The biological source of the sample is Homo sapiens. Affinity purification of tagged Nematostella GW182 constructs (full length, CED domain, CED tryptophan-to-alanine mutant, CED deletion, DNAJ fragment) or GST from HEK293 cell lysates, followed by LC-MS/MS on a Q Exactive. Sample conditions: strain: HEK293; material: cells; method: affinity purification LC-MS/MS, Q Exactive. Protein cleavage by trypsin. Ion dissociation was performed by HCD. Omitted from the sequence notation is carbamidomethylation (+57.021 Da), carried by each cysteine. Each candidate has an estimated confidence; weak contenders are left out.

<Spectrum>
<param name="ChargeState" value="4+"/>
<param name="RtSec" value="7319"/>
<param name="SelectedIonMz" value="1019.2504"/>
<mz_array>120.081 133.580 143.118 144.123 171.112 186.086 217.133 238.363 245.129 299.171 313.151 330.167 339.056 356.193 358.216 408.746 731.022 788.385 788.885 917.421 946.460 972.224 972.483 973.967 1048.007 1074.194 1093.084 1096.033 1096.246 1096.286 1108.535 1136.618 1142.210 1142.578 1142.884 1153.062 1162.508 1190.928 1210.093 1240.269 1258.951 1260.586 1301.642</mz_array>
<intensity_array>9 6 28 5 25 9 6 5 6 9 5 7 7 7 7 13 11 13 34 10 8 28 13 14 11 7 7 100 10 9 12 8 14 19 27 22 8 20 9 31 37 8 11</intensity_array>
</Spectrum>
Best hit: AVQGFFTSNNATRDFLLPFLEEPMDTEADLQFRPR picked at isotope +1
Posterior probability: 0.80
Not ruled out: nothing close
Explained peaks: 120.081 is imm. F, 143.118 is a2, 144.123 is a2 13C, 171.112 is b2, 186.086 is internal QG, 217.133 is internal PF-CO, 245.129 is internal PF, 299.171 is b3, 356.193 is b4, 358.216 is internal LPF, 408.746 is y6(2+), 731.022 is y18(3+), 788.385 is y13(2+), 788.885 is y13(2+) 13C, 917.421 is y15(2+), 973.967 is y16(2+), 1096.033 is y18(2+), 1190.928 is y30(3+), 1258.951 is y32(3+), 1301.642 is y33(3+)